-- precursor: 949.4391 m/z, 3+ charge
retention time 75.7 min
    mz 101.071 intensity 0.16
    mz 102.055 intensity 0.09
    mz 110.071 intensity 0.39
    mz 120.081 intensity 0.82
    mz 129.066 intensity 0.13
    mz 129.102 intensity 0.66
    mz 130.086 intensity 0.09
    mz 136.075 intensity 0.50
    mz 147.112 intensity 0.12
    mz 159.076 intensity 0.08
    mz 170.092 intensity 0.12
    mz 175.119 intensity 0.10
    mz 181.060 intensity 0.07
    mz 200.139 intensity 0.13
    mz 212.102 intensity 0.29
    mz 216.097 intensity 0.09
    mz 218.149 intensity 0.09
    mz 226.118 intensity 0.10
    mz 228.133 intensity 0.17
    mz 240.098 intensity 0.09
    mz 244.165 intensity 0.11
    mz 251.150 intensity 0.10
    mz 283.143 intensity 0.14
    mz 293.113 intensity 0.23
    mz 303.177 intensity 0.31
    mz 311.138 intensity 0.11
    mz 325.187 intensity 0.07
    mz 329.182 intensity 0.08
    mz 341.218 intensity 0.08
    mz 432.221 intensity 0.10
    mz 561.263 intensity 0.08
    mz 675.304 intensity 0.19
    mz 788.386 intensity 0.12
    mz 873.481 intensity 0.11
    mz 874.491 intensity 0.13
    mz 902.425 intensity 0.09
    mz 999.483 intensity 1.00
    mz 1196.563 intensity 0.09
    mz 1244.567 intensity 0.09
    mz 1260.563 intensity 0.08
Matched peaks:
| m/z | ion |
|---|---|
| 101.071 | Q immonium |
| 102.055 | E immonium |
| 120.081 | F immonium |
| 136.075 | Y immonium |
| 159.076 | int SA |
| 175.119 | y1 |
| 200.139 | int LN-CO |
| 212.102 | int PN |
| 216.097 | int QS |
| 228.133 | int LN |
| 283.143 | int FY-CO |
| 293.113 | int YE |
| 303.177 | y2 |
| 311.138 | int FY |
| 325.187 | int PNL |
| 341.218 | int ILN |
| 432.221 | y3 |
| 561.263 | y4 |
| 675.304 | y5 |
| 788.386 | y6 |
| 902.425 | y7 |
| 999.483 | y8 |
| 1196.563 | y10-CH4SO |
| 1260.563 | y10 |
Ranking:
#1 FN(deam)KDQQSAFYEILNM(ox)PNLNEEQR isolated at M+1 (65%)
#2 FNKDQ(deam)QSAFYEILNM(ox)PNLNEEQR isolated at M+1 (10%)
Measured neutral mass: 2845.295 Da (M+1 peak)

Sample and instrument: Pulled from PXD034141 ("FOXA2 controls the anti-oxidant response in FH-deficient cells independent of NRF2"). Sample organism: Mus musculus. Recorded for this sample: strain: Fh1-/- clone 1 cell line; material: cells; genotype: Fh1 knockout; treatment: normal IgG pull-down; time: 48 hours culture; extract: RIME immunoprecipitation, on-bead tryptic digest. The protease used was trypsin. Fragmentation by HCD; spectra measured on Q Exactive HF.